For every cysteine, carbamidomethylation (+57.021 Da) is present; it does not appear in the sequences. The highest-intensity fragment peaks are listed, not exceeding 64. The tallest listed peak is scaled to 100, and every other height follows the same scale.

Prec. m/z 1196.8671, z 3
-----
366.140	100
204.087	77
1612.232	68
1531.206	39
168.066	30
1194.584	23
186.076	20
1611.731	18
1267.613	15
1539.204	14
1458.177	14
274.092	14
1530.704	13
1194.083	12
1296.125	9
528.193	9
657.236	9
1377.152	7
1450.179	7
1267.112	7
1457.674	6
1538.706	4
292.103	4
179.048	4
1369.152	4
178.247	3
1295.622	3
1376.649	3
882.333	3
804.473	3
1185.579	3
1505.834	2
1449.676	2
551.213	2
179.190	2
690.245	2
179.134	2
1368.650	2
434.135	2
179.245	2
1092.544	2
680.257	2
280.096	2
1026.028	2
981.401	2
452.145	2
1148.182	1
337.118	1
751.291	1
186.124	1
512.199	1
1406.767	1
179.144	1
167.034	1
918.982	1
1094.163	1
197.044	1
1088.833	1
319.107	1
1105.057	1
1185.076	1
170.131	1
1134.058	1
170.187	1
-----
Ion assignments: -
Proposed peptide: no peptide assigned

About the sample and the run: Sample origin: Homo sapiens. Protein cleavage by trypsin. The instrument in this experiment was Orbitrap Fusion Lumos; ions were fragmented by HCD.